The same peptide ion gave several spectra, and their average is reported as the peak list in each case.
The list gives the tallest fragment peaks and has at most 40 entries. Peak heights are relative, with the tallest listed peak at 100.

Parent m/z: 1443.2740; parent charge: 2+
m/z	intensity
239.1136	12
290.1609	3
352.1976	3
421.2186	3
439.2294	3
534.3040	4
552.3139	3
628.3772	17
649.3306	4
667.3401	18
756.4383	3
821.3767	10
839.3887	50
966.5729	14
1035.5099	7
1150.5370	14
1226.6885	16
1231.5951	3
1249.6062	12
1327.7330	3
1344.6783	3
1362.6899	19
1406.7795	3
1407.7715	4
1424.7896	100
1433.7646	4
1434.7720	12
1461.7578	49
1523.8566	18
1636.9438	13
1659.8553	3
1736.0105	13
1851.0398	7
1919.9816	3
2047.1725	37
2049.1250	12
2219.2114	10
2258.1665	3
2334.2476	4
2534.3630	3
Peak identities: 239.1136: b2; 352.1976: b3; 421.2186: b4-H2O; 439.2294: b4; 534.3040: b5-H2O; 552.3139: b5; 628.3772: y6; 649.3306: b6-H2O; 667.3401: b6; 756.4383: y7; 821.3767: b8-H2O; 839.3887: b8; 966.5729: y9; 1035.5099: b10; 1150.5370: b11; 1226.6885: y11; 1231.5951: b12-H2O; 1249.6062: b12; 1327.7330: y12; 1344.6783: b13-H2O; 1362.6899: b13; 1406.7795: y13-H2O; 1407.7715: y13-NH3; 1424.7896: y13; 1433.7646: a14; 1434.7720: precursor-NH3 2+; 1461.7578: b14; 1523.8566: y14; 1636.9438: y15; 1659.8553: b16; 1736.0105: y16; 1851.0398: y17; 1919.9816: b18; 2047.1725: y19; 2219.2114: y21; 2258.1665: b21; 2334.2476: y22; 2534.3630: y24
Rank 1: HTLSLDGDPVDVLVPTPYPLQPGSVIR
Assignment confidence: 0.99
Calculated mass: 2884.5335 Da
Matched intensity: 97%

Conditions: The sample under study is from Escherichia coli. The fragmentation method was HCD.